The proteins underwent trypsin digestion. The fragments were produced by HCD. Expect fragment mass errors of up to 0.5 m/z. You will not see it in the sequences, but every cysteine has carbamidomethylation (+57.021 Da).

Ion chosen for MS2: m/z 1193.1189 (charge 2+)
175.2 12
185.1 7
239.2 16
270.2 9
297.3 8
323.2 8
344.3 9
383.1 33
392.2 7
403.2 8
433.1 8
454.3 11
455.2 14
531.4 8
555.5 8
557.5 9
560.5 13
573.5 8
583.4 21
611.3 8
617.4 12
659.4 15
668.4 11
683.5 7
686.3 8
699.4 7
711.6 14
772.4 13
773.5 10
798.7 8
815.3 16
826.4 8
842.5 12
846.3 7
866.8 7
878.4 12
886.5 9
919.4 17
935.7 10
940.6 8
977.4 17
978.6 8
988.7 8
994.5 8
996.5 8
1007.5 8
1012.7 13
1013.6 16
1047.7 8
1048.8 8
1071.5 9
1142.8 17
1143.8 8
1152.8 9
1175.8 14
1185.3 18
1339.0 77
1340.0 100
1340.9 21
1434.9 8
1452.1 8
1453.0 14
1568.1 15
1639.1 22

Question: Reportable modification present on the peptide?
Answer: Negative.

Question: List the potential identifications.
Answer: ALEGTEFADLPVEQLIQQLDR
How sure: confident, 99%

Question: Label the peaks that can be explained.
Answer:
  175.2 y1
  403.2 y3
  531.4 y4
  659.4 y5
  772.4 y6
  1013.6 y8
  1142.8 y9
  1339.0 y11
  1452.1 y12
  185.1 b2
  1047.7 b10
  1434.9 y12-NH3
  454.3 b5-H2O
  583.4 b6-H2O
  573.5 a6
  1143.8 y9 13C

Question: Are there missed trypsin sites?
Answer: No site was missed.